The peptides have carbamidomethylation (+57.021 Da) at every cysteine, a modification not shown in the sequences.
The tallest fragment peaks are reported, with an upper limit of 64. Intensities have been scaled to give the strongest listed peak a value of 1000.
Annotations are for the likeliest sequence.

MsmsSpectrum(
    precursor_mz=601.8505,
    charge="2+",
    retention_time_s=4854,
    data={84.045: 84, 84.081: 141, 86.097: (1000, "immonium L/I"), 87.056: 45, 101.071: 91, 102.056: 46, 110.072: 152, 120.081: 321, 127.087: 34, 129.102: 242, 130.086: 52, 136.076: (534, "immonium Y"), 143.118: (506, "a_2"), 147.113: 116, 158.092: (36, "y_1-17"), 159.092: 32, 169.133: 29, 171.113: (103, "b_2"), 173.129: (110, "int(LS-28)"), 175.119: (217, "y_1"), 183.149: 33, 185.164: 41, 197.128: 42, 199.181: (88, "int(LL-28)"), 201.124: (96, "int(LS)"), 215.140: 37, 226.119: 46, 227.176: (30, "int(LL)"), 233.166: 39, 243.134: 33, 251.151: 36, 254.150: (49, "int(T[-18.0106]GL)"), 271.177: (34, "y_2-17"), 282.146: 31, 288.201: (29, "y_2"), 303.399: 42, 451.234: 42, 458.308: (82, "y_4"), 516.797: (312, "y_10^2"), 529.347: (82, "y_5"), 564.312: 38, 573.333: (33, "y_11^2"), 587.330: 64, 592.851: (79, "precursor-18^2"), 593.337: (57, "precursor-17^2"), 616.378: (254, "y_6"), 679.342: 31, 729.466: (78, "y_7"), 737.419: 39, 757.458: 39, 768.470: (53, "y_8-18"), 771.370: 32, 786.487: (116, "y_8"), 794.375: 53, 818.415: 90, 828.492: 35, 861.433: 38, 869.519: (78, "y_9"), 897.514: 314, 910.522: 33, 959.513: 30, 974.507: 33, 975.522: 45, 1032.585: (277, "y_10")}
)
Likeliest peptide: GIYT[-18.0106]GLSAGLLR
Reliability: 90%
Modifications: dehydration on T4
Explained intensity: 61%
Bonds covered: 10 of 11
Protein match: Mitochondrial 2-oxoglutarate/malate carrier protein (SLC25A11, Q02978)
Position in protein: 79-90
Measured neutral mass: 1201.686 Da

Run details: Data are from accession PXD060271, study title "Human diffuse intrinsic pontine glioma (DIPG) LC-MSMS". In terms of species, the sample is from Homo sapiens. Protein cleavage by trypsin. Mass spectrometer: Q Exactive HF. Fragmentation method: HCD.